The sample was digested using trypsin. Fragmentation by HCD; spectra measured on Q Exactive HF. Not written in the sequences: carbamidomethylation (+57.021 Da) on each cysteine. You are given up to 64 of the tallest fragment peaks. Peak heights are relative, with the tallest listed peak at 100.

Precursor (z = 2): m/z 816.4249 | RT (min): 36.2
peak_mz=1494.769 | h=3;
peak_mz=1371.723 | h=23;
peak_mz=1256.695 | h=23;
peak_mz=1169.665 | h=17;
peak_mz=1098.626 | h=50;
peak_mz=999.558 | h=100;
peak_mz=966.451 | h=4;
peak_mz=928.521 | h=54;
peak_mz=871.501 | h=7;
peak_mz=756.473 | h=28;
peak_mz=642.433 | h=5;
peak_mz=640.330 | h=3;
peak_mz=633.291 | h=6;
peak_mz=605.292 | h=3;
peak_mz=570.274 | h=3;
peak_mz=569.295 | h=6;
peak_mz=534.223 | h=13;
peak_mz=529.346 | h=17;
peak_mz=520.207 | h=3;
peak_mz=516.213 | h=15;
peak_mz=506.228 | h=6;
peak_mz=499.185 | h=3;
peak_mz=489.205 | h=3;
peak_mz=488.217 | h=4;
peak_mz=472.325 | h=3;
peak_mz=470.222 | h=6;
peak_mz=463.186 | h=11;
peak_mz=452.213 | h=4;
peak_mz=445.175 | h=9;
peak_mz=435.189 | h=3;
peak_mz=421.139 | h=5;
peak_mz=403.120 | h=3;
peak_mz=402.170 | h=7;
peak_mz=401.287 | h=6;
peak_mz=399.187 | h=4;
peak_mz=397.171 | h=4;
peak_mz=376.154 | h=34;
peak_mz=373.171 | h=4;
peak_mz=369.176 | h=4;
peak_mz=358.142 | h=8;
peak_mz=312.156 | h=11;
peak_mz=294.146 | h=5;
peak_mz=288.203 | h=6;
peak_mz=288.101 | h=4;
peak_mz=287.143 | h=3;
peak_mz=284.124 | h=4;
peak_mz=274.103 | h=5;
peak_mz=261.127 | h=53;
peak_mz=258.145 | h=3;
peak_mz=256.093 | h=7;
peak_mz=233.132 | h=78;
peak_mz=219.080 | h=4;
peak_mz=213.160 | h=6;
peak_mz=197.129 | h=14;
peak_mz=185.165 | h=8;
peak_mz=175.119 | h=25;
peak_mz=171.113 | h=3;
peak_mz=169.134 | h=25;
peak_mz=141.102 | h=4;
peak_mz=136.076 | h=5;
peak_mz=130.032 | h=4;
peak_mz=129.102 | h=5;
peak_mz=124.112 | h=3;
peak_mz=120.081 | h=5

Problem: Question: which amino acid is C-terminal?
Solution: Arginine, i.e. R.

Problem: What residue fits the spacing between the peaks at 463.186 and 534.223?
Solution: The residue mass of alanine (A) is 71.037, which matches the gap of 71.037.

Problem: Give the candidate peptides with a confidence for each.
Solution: {"M[+15.9949]LDSAVAGDNIGALLR": "confident"}

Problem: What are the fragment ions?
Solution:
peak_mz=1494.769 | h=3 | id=n/a;
peak_mz=1371.723 | h=23 | id=y14;
peak_mz=1256.695 | h=23 | id=y13;
peak_mz=1169.665 | h=17 | id=y12;
peak_mz=1098.626 | h=50 | id=y11;
peak_mz=999.558 | h=100 | id=y10;
peak_mz=966.451 | h=4 | id=n/a;
peak_mz=928.521 | h=54 | id=y9;
peak_mz=871.501 | h=7 | id=y8;
peak_mz=756.473 | h=28 | id=y7;
peak_mz=642.433 | h=5 | id=y6;
peak_mz=640.330 | h=3 | id=b7-CH4SO;
peak_mz=633.291 | h=6 | id=b6;
peak_mz=605.292 | h=3 | id=a6;
peak_mz=570.274 | h=3 | id=n/a;
peak_mz=569.295 | h=6 | id=b6-CH4SO;
peak_mz=534.223 | h=13 | id=b5;
peak_mz=529.346 | h=17 | id=y5;
peak_mz=520.207 | h=3 | id=n/a;
peak_mz=516.213 | h=15 | id=b5-H2O;
peak_mz=506.228 | h=6 | id=a5;
peak_mz=499.185 | h=3 | id=n/a;
peak_mz=489.205 | h=3 | id=n/a;
peak_mz=488.217 | h=4 | id=n/a;
peak_mz=472.325 | h=3 | id=y4;
peak_mz=470.222 | h=6 | id=b5-CH4SO;
peak_mz=463.186 | h=11 | id=b4;
peak_mz=452.213 | h=4 | id=n/a;
peak_mz=445.175 | h=9 | id=b4-H2O;
peak_mz=435.189 | h=3 | id=a4;
peak_mz=421.139 | h=5 | id=n/a;
peak_mz=403.120 | h=3 | id=n/a;
peak_mz=402.170 | h=7 | id=n/a;
peak_mz=401.287 | h=6 | id=y3;
peak_mz=399.187 | h=4 | id=b4-CH4SO;
peak_mz=397.171 | h=4 | id=n/a;
peak_mz=376.154 | h=34 | id=b3;
peak_mz=373.171 | h=4 | id=int DSAV;
peak_mz=369.176 | h=4 | id=n/a;
peak_mz=358.142 | h=8 | id=b3-H2O;
peak_mz=312.156 | h=11 | id=b3-CH4SO;
peak_mz=294.146 | h=5 | id=n/a;
peak_mz=288.203 | h=6 | id=y2;
peak_mz=288.101 | h=4 | id=n/a;
peak_mz=287.143 | h=3 | id=n/a;
peak_mz=284.124 | h=4 | id=n/a;
peak_mz=274.103 | h=5 | id=int DSA;
peak_mz=261.127 | h=53 | id=b2;
peak_mz=258.145 | h=3 | id=int SAV;
peak_mz=256.093 | h=7 | id=int DSA-H2O;
peak_mz=233.132 | h=78 | id=a2;
peak_mz=219.080 | h=4 | id=n/a;
peak_mz=213.160 | h=6 | id=n/a;
peak_mz=197.129 | h=14 | id=b2-CH4SO;
peak_mz=185.165 | h=8 | id=n/a;
peak_mz=175.119 | h=25 | id=y1;
peak_mz=171.113 | h=3 | id=int AV;
peak_mz=169.134 | h=25 | id=n/a;
peak_mz=141.102 | h=4 | id=n/a;
peak_mz=136.076 | h=5 | id=n/a;
peak_mz=130.032 | h=4 | id=n/a;
peak_mz=129.102 | h=5 | id=n/a;
peak_mz=124.112 | h=3 | id=n/a;
peak_mz=120.081 | h=5 | id=n/a

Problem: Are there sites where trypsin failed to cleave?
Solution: Zero missed sites.

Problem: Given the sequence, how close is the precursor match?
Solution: Theoretical m/z 816.4247; mass error +0.2 ppm.